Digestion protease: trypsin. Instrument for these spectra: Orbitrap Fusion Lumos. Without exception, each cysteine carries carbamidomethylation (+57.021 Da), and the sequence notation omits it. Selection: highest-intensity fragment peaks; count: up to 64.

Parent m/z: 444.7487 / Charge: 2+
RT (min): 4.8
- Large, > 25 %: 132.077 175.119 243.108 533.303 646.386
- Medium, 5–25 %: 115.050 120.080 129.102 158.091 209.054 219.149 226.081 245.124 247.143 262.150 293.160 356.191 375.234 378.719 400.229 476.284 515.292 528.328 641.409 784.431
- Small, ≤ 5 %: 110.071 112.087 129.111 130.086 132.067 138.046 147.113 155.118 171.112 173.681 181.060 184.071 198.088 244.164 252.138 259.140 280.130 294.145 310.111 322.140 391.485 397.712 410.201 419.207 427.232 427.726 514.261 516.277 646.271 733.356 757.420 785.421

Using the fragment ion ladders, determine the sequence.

The uncharged mass of the precursor at m/z 444.7487 (2+) is 887.483 Da.

The y series goes from the C-terminus, and its starting value is water plus a proton (19.018):
y1 175.119: +156.101 = R
y2 262.150: +87.031 = S
y3 375.234: +113.084 = L/I
y4 476.284: +101.050 = T
y5 533.303: +57.019 = G
y6 646.386: +113.083 = L/I
From the final y ion to the whole peptide (MH+): 242.10 = a gap that could be N + Q

b series, N-terminal end first, starting from the mass of a proton (1.007):
b2 243.108: +242.101 = a gap that could be N + Q
b3 356.191: +113.083 = L/I
b5 514.261: +158.070 = a gap that could be A + S, or G + T
What remains between the final b ion and the whole peptide (MH+, less water)? 356.22 = a gap, left open

So far the sequence reads <242.101>LGTLSR, with masses in place of the unread parts. Each L may be isoleucine.

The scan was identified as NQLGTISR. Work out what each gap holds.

242.101 Da is NQ, whose residues add up to 242.102.
The peptide's calculated mass is 887.482 Da.

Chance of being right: 99%
Interpreted peaks: 533.303 [y_5] | 646.386 [y_6] | 243.108 [b_2] | 175.119 [y_1] | 226.081 [b_2-NH3] | 375.234 [y_3] | 476.284 [y_4] | 262.150 [y_2] | 515.292 [y_5-H2O] | 378.719 [y_7-H2O++] | 245.124 [y_2-NH3] | 158.091 [y_1-NH3] | 356.191 [b_3] | 757.420 [y_7-NH3] | 514.261 [b_5] | 516.277 [y_5-NH3] | 171.112 [int(LG)] | 112.087 [imm. R-NH3]